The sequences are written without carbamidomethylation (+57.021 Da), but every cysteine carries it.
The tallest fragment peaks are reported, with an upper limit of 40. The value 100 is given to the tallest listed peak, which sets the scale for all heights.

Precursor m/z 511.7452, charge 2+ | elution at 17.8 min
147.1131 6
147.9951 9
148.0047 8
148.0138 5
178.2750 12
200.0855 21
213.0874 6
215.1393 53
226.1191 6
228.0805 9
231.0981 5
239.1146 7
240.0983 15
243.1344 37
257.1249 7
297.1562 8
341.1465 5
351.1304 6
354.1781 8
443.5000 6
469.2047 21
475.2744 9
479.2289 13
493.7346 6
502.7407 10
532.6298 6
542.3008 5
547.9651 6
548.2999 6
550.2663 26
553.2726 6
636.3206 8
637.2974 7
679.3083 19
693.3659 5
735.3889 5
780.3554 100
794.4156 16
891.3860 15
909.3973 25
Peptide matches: {"LETEASNMK": "secure"}
Mods: none; Formula: C41H71N11O17S; Error: +0.8 ppm; Bonds covered: 6 of 8; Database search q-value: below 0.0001; Stretches of unproven order: S6-M8
Matched peaks:
y7: 780.3554
a2: 215.1393
b2: 243.1344
y5: 550.2663
y8: 909.3973
y6: 679.3083
y8-H2O: 891.3860
y4: 479.2289
parent-H2O 2+: 502.7407
int ET-H2O: 213.0874
y1: 147.1131
int ET: 231.0981

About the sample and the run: Species listed for the study: Homo sapiens and Mus musculus. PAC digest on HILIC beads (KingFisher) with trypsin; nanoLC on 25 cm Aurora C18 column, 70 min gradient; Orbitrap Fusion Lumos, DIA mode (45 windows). The peptides come from proteins digested with trypsin. How were the spectra acquired? On Orbitrap Fusion Lumos, using HCD.